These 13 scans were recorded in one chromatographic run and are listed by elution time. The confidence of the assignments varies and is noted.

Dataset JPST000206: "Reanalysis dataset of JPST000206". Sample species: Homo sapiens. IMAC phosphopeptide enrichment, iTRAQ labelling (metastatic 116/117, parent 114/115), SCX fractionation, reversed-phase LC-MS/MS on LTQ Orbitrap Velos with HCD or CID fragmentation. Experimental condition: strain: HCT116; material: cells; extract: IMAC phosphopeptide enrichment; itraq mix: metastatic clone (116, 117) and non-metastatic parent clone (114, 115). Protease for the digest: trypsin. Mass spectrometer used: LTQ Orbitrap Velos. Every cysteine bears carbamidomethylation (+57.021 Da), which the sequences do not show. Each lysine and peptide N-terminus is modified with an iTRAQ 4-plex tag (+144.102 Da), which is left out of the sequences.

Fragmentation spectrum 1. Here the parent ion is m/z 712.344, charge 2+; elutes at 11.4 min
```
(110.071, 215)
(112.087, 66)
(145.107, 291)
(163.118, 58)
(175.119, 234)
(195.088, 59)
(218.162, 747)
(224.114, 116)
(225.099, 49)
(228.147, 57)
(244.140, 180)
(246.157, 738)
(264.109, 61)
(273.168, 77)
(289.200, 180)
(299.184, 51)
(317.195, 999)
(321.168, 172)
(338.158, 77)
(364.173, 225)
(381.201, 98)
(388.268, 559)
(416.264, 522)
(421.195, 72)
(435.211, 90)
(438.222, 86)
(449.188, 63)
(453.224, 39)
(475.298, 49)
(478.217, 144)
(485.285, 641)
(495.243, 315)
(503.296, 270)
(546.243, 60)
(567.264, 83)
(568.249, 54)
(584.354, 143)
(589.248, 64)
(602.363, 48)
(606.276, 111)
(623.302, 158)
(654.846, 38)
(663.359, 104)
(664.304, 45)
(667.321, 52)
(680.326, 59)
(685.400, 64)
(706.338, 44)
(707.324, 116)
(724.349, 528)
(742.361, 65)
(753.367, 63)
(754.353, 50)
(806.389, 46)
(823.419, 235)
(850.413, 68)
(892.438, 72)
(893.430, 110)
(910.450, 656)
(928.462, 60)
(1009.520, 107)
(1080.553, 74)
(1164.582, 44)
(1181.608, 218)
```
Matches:
* TAVSVTQGGHS[Phospho]R 0.99
Peak annotations:
- 175.12: y1
- 246.16: b1
- 317.20: b2
- 416.26: b3
- 503.30: b4
- 602.36: b5
- 244.14: y2-98
- 381.20: y3-98
- 438.22: y4-98
- 495.24: y5-98
- 623.30: y6-98
- 724.35: y7-98
- 823.42: y8-98
- 910.45: y9-98
- 1009.52: y10-98
- 1080.55: y11-98
- 299.18: b2-18
- 485.29: b4-18
- 584.35: b5-18
- 685.40: b6-18
- 218.16: a1
- 289.20: a2
- 388.27: a3
- 475.30: a4
- 663.36: precursor-98^2
- 195.09: GH internal
- 110.07: imm(H)
- 112.09: imm(R-17)
- 145.11: whole tag

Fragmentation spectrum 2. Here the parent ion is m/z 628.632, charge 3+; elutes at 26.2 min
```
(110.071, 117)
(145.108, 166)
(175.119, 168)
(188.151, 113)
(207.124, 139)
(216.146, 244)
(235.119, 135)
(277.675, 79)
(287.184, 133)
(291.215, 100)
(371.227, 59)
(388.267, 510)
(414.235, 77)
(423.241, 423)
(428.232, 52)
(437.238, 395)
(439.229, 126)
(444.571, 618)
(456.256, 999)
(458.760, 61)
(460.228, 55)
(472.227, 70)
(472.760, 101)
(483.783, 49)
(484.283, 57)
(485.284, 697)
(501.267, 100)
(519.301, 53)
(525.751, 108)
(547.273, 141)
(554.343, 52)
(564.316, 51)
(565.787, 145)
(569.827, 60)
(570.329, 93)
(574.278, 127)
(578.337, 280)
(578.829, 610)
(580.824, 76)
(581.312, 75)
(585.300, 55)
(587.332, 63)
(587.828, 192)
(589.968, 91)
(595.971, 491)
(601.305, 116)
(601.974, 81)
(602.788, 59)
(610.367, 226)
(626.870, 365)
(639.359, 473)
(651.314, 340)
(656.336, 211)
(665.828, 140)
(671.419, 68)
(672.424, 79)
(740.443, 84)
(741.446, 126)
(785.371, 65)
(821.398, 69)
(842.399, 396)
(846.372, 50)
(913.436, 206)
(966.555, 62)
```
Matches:
* ATVS[Phospho]PGPHAGEAEPPSR 0.90
* AT[Phospho]VSPGPHAGEAEPPSR 0.10
The doubt is over which residue is modified.
Peak annotations for the first candidate:
- 175.12: y1
- 456.26: y4
- 585.30: y5
- 656.34: y6
- 785.37: y7
- 842.40: y8
- 913.44: y9
- 525.75: y10^2
- 574.28: y11^2
- 602.79: y12^2
- 651.31: y13^2
- 216.15: b1
- 439.23: y4-17
- 485.28: b4-98
- 639.36: b6-98
- 437.24: b8-98^2
- 472.76: b9-98^2
- 501.27: b10-98^2
- 565.79: b11-98^2
- 601.31: b12-98^2
- 665.83: b13-98^2
- 846.37: b16-18^2
- 188.15: a1
- 388.27: a3
- 595.97: precursor-98^3
- 207.12: PH-28 internal
- 235.12: PH internal
- 460.23: PGPHA internal
- 110.07: imm(H)
- 145.11: whole tag

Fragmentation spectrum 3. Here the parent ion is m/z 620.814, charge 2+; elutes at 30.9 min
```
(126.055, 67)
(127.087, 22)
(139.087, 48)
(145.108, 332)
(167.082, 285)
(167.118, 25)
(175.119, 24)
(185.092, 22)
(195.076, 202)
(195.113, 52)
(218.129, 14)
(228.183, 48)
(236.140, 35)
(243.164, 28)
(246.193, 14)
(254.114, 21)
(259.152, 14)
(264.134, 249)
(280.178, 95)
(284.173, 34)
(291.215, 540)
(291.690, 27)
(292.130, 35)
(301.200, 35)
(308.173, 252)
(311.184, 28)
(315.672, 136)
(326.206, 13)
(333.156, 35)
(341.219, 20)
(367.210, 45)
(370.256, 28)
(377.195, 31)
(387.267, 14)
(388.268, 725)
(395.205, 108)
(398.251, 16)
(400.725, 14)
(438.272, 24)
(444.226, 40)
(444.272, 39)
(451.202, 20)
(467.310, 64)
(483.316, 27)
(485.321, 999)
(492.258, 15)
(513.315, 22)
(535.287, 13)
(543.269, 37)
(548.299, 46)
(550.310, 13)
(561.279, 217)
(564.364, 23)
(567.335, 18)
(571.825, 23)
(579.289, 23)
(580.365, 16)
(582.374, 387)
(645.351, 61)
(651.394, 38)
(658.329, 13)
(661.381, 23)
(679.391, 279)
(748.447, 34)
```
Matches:
* YSPS[Phospho]PPPK 0.99
Peak annotations:
- 291.22: y1
- 388.27: y2
- 485.32: y3
- 582.37: y4
- 291.69: y4^2
- 308.17: b1
- 395.21: b2
- 492.26: b3
- 370.26: y2-18
- 467.31: y3-18
- 564.36: y4-18
- 651.39: y5-98
- 748.45: y6-98
- 377.20: b2-18
- 561.28: b4-98
- 658.33: b5-98
- 280.18: a1
- 367.21: a2
- 571.83: precursor-98^2
- 167.08: SP-18 internal
- 167.12: PP-28 internal
- 185.09: SP internal
- 195.11: PP internal
- 145.11: whole tag

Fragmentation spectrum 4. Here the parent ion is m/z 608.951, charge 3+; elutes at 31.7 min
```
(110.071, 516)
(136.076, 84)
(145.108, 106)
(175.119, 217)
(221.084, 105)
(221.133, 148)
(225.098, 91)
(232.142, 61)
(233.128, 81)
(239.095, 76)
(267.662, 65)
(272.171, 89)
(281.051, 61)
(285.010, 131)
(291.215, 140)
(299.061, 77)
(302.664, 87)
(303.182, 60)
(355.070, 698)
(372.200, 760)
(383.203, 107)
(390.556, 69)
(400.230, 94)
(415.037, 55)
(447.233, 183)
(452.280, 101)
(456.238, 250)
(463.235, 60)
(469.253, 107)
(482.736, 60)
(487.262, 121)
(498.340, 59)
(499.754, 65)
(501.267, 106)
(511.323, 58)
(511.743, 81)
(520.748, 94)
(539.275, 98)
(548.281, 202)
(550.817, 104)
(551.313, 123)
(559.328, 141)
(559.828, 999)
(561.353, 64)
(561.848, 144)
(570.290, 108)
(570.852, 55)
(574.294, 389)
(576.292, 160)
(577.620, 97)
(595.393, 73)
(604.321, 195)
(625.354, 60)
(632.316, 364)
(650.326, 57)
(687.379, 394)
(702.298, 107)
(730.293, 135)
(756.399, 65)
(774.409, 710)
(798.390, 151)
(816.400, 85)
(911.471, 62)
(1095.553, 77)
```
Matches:
* SAS[Phospho]PYPSHSLSSPQR 0.98
Peak annotations:
- 175.12: y1
- 400.23: y3
- 487.26: y4
- 574.29: y5
- 687.38: y6
- 774.41: y7
- 911.47: y8
- 456.24: y8^2
- 499.75: y9^2
- 1095.55: y10
- 548.28: y10^2
- 232.14: b1
- 303.18: b2
- 730.29: b5
- 383.20: y3-17
- 756.40: y7-18
- 447.23: y8-18^2
- 539.28: y10-18^2
- 372.20: b3-98
- 469.25: b4-98
- 632.32: b5-98
- 816.40: b7-98
- 520.75: b9-98^2
- 702.30: a5
- 576.29: precursor-98^3
- 225.10: SH internal
- 110.07: imm(H)
- 136.08: imm(Y)
- 145.11: whole tag

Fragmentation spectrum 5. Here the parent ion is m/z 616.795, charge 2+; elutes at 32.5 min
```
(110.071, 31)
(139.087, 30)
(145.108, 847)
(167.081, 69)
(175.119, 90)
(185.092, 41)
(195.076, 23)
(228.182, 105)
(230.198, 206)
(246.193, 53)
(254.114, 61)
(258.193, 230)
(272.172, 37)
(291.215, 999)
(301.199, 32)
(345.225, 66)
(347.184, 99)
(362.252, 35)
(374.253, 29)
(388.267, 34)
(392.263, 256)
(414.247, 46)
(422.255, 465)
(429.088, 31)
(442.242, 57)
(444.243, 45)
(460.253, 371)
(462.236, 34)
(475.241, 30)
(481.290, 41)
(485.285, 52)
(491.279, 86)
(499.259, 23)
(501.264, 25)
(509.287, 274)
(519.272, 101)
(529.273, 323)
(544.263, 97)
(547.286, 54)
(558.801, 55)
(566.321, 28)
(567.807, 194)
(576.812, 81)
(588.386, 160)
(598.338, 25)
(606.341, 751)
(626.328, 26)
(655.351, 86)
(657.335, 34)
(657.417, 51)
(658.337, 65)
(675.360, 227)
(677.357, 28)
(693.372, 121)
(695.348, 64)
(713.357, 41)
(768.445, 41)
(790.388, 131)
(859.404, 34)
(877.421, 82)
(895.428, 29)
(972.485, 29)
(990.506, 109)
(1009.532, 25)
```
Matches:
* LSDS[Phospho]PSMK 0.98
Peak annotations:
- 291.22: y1
- 422.26: y2
- 509.29: y3
- 606.34: y4
- 258.19: b1
- 345.23: b2
- 460.25: b3
- 491.28: y3-18
- 675.36: y5-98
- 790.39: y6-98
- 877.42: y7-98
- 442.24: b3-18
- 529.27: b4-98
- 626.33: b5-98
- 713.36: b6-98
- 230.20: a1
- 567.81: precursor-98^2
- 167.08: PS-18 internal
- 185.09: PS internal
- 145.11: whole tag

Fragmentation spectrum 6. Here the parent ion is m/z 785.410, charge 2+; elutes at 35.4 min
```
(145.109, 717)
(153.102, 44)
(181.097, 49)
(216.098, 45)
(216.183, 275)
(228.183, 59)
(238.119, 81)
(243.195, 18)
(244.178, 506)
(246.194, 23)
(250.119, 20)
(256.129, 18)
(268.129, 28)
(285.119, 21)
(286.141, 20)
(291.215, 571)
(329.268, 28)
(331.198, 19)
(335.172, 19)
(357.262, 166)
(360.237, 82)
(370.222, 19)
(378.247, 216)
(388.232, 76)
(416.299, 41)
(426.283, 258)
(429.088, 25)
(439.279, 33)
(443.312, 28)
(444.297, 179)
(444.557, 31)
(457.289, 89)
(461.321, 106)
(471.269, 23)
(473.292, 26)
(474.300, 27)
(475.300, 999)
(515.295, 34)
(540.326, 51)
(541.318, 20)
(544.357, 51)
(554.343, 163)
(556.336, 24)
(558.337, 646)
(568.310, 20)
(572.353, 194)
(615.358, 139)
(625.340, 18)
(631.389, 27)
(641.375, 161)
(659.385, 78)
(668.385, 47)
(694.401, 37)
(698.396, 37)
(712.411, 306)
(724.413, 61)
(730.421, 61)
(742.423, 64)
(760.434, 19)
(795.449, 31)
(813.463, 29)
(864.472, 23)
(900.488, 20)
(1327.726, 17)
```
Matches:
* VLSQSTPGT[Phospho]PSK 0.95
Peak annotations:
- 291.22: y1
- 378.25: y2
- 475.30: y3
- 244.18: b1
- 357.26: b2
- 444.30: b3
- 572.35: b4
- 659.39: b5
- 760.43: b6
- 360.24: y2-18
- 457.29: y3-18
- 558.34: y4-98
- 615.36: y5-98
- 712.41: y6-98
- 813.46: y7-98
- 900.49: y8-98
- 426.28: b3-18
- 554.34: b4-18
- 641.38: b5-18
- 742.42: b6-18
- 216.18: a1
- 329.27: a2
- 416.30: a3
- 544.36: a4
- 631.39: a5
- 216.10: SQ internal
- 238.12: TPG-18 internal
- 256.13: TPG internal
- 268.13: STP-18 internal
- 286.14: STP internal
- 145.11: whole tag

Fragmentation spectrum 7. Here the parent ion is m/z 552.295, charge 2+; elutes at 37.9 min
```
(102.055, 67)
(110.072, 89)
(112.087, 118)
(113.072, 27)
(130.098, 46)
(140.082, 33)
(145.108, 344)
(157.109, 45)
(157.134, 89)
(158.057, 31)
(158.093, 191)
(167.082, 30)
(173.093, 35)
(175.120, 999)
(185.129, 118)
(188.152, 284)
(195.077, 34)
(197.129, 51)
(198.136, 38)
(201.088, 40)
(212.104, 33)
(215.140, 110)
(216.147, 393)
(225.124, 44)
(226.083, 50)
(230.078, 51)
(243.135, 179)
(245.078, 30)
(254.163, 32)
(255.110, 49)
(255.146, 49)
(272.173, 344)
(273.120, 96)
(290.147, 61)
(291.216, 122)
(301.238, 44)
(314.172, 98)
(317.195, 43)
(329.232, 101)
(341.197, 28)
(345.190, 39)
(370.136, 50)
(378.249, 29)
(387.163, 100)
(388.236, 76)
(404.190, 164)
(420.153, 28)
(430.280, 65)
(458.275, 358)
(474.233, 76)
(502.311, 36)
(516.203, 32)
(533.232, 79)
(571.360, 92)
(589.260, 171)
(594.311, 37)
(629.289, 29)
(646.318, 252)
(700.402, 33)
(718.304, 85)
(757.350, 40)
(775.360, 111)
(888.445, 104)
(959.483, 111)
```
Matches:
* ALELENDR 0.99
Peak annotations:
- 175.12: y1
- 290.15: y2
- 404.19: y3
- 533.23: y4
- 646.32: y5
- 775.36: y6
- 888.45: y7
- 216.15: b1
- 329.23: b2
- 458.28: b3
- 571.36: b4
- 700.40: b5
- 157.11: y1-18
- 158.09: y1-17
- 273.12: y2-17
- 387.16: y3-17
- 516.20: y4-17
- 629.29: y5-17
- 757.35: y6-18
- 188.15: a1
- 301.24: a2
- 430.28: a3
- 215.14: LE-28 internal
- 225.12: LE-18 internal
- 230.08: ND internal
- 243.14: LE internal
- 102.06: imm(E)
- 112.09: imm(R-17)
- 145.11: whole tag

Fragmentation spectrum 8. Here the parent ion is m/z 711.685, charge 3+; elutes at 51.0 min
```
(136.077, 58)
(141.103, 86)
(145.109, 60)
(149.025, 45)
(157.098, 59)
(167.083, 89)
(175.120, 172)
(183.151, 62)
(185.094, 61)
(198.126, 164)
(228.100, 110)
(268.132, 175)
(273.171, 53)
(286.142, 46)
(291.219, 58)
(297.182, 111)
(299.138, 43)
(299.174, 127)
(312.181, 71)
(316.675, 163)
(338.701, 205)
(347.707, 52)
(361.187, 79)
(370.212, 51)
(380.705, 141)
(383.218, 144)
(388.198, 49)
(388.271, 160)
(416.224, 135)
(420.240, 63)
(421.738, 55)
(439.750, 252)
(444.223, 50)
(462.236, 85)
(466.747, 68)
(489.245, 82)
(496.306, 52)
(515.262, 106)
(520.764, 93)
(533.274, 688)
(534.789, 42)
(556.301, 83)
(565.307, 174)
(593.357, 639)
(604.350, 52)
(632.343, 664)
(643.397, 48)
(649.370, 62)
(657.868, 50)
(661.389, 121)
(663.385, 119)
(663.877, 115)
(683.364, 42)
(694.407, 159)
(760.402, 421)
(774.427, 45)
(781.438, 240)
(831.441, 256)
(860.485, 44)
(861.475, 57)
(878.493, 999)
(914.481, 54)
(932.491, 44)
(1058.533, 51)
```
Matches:
* TDTAVQATGS[Phospho]VPSTPIAHR 0.95
Peak annotations:
- 175.12: y1
- 312.18: y2
- 383.22: y3
- 496.31: y4
- 593.36: y5
- 297.18: y5^2
- 694.41: y6
- 347.71: y6^2
- 781.44: y7
- 878.49: y8
- 439.75: y8^2
- 361.19: b2
- 462.24: b3
- 533.27: b4
- 632.34: b5
- 760.40: b6
- 831.44: b7
- 932.49: b8
- 338.70: y6-18^2
- 860.49: y8-18
- 444.22: b3-18
- 515.26: b4-18
- 914.48: b8-18
- 1058.53: b10-98
- 604.35: a5
- 157.10: PS-28 internal
- 167.08: PS-18 internal
- 185.09: PS internal
- 268.13: PST-18 internal
- 286.14: PST internal
- 299.17: AVQ internal
- 370.21: AVQA internal
- 145.11: whole tag

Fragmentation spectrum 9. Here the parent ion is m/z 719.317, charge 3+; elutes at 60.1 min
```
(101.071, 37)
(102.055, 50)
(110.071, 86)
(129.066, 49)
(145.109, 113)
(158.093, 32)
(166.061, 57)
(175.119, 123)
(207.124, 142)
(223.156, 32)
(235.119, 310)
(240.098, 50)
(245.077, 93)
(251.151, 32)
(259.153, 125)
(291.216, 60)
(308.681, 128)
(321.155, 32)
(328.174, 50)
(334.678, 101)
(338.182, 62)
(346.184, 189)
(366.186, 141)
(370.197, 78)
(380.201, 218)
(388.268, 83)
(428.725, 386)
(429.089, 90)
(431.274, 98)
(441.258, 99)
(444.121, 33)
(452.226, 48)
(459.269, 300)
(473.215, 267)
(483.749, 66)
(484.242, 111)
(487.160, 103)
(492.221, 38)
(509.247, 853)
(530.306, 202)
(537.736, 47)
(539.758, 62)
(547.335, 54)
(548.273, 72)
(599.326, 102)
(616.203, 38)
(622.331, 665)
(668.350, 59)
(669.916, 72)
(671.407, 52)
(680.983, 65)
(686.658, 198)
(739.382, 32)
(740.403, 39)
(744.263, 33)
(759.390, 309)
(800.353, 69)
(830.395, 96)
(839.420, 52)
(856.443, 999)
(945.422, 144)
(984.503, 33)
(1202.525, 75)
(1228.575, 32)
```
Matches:
* NSIAS[Phospho]CADEQPHIGNYR 0.99
Peak annotations:
- 175.12: y1
- 338.18: y2
- 452.23: y3
- 509.25: y4
- 622.33: y5
- 759.39: y6
- 380.20: y6^2
- 856.44: y7
- 428.73: y7^2
- 984.50: y8
- 1228.58: y10
- 259.15: b1
- 346.18: b2
- 459.27: b3
- 530.31: b4
- 158.09: y1-17
- 321.16: y2-17
- 492.22: y4-17
- 839.42: y7-17
- 484.24: y8-17^2
- 548.27: y9-18^2
- 800.35: y14-98^2
- 328.17: b2-18
- 441.26: b3-18
- 599.33: b5-98
- 830.40: b7-98
- 945.42: b8-98
- 1202.53: b10-98
- 431.27: a3
- 686.66: precursor-98^3
- 207.12: PH-28 internal
- 223.16: HI-28 internal
- 235.12: PH internal
- 245.08: DE internal
- 251.15: HI internal
- 101.07: imm(Q)
- 102.06: imm(E)
- 110.07: imm(H)
- 145.11: whole tag

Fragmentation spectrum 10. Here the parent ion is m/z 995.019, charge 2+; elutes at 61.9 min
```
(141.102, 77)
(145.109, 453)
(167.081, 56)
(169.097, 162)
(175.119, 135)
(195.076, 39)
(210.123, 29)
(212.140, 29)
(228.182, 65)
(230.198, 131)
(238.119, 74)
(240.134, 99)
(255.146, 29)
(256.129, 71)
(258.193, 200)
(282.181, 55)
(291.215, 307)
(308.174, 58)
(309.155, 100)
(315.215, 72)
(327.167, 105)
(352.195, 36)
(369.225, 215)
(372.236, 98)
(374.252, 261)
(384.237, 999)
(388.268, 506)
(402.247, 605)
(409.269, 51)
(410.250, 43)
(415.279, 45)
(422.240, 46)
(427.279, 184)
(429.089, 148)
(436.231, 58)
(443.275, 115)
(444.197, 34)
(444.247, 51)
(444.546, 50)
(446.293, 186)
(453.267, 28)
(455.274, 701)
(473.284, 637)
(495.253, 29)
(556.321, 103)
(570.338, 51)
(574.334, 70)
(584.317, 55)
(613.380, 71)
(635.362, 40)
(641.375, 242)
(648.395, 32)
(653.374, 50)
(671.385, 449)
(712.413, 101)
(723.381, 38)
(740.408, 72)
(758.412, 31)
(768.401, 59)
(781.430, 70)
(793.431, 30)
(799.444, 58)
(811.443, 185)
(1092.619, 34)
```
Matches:
* LGSAPAASPALAS[Phospho]PEGPK 0.98
Peak annotations:
- 291.22: y1
- 388.27: y2
- 574.33: y4
- 671.39: y5
- 258.19: b1
- 315.22: b2
- 402.25: b3
- 473.28: b4
- 570.34: b5
- 641.38: b6
- 712.41: b7
- 799.44: b8
- 427.28: y3-18
- 556.32: y4-18
- 653.37: y5-18
- 740.41: y6-98
- 811.44: y7-98
- 1092.62: y10-98
- 384.24: b3-18
- 455.27: b4-18
- 781.43: b8-18
- 230.20: a1
- 374.25: a3
- 613.38: a6
- 141.10: AP-28 internal
- 169.10: AP internal
- 238.12: SAP-18 internal
- 240.13: APA internal
- 256.13: SAP internal
- 282.18: PAL internal
- 327.17: SAPA internal
- 495.25: PAASPA internal
- 145.11: whole tag

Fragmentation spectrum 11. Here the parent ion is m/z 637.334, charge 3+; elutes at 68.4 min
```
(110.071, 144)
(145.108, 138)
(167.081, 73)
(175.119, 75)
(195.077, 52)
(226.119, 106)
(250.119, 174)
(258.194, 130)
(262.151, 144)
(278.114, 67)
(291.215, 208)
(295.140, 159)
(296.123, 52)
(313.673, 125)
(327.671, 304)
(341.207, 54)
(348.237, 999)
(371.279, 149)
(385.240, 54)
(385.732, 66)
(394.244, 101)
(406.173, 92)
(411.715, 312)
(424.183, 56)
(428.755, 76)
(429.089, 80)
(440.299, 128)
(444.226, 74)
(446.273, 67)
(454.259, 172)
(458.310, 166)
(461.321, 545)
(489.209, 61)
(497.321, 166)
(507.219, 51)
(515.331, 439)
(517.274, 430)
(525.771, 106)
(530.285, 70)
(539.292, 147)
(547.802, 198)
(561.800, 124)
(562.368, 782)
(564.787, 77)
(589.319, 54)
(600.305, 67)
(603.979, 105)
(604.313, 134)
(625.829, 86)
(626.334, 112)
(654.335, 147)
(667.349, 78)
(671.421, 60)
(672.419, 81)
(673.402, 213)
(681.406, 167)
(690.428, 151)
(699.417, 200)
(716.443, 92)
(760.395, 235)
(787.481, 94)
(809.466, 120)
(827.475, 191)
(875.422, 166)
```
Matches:
* LLSGPSQES[Phospho]PQTLGK 0.98
Peak annotations:
- 291.22: y1
- 348.24: y2
- 461.32: y3
- 562.37: y4
- 690.43: y5
- 787.48: y6
- 394.24: y6^2
- 258.19: b1
- 371.28: b2
- 458.31: b3
- 515.33: b4
- 699.42: b6
- 827.48: b7
- 672.42: y5-18
- 673.40: y5-17
- 385.24: y6-18^2
- 385.73: y6-17^2
- 428.76: y7-98^2
- 440.30: b3-18
- 497.32: b4-18
- 681.41: b6-18
- 809.47: b7-18
- 671.42: a6
- 226.12: PQ internal
- 145.11: whole tag

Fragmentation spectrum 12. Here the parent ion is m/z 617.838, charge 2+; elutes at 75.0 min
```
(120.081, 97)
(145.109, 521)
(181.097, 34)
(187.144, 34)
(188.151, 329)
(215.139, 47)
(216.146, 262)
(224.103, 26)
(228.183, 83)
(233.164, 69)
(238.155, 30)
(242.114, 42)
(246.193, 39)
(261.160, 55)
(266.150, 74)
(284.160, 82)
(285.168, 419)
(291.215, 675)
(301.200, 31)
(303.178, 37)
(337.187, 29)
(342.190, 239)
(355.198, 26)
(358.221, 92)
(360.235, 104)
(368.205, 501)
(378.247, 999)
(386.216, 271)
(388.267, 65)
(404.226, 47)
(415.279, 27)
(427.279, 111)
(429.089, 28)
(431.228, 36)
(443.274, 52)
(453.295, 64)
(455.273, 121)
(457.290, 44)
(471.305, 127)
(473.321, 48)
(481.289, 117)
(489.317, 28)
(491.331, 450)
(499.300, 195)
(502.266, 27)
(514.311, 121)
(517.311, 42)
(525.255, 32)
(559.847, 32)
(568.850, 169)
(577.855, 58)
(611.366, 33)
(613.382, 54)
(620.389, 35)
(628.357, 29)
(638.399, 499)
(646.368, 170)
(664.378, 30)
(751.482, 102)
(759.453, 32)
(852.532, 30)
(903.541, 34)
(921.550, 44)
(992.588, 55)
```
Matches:
* AS[Phospho]TIFLSK 0.85
* AST[Phospho]IFLSK 0.15
The doubt is over which residue is modified.
Peak annotations for the first candidate:
- 291.22: y1
- 378.25: y2
- 491.33: y3
- 638.40: y4
- 751.48: y5
- 852.53: y6
- 216.15: b1
- 360.24: y2-18
- 473.32: y3-18
- 620.39: y4-18
- 921.55: y7-98
- 285.17: b2-98
- 386.22: b3-98
- 499.30: b4-98
- 646.37: b5-98
- 759.45: b6-98
- 188.15: a1
- 568.85: precursor-98^2
- 187.14: TI-28 internal
- 215.14: TI internal
- 233.16: IF-28 internal
- 261.16: IF internal
- 120.08: imm(F)
- 145.11: whole tag

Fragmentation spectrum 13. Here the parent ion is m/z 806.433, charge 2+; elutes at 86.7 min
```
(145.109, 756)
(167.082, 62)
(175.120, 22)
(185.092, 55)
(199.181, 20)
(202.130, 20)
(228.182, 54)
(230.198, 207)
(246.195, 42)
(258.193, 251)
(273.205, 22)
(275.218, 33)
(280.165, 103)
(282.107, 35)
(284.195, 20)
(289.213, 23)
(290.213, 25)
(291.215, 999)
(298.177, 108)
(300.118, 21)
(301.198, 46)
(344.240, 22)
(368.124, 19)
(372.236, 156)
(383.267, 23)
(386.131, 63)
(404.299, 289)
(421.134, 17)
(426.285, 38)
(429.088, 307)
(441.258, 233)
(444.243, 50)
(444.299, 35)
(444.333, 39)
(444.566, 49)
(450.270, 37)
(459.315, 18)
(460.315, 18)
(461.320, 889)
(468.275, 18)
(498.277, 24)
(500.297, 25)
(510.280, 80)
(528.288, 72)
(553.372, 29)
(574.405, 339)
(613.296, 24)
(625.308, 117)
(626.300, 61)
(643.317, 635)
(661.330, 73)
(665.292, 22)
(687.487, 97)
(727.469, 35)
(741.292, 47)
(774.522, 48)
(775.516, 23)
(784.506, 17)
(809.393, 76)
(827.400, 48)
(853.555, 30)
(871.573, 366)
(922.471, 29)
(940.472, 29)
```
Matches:
* LNS[Phospho]SDPSLIGLK 0.80
* LNSS[Phospho]DPSLIGLK 0.15
The doubt is over which residue is modified.
Peak annotations for the first candidate:
- 291.22: y1
- 404.30: y2
- 461.32: y3
- 574.41: y4
- 687.49: y5
- 774.52: y6
- 871.57: y7
- 258.19: b1
- 372.24: b2
- 741.29: b5
- 273.21: y1-18
- 444.30: y3-17
- 853.56: y7-18
- 441.26: b3-98
- 528.29: b4-98
- 643.32: b5-98
- 827.40: b7-98
- 230.20: a1
- 344.24: a2
- 167.08: PS-18 internal
- 185.09: PS internal
- 280.17: PSL-18 internal
- 282.11: SDP-18 internal
- 284.20: LIG internal
- 298.18: PSL internal
- 300.12: SDP internal
- 468.28: PSLIG internal
- 145.11: whole tag
- 775.52: y6 isotope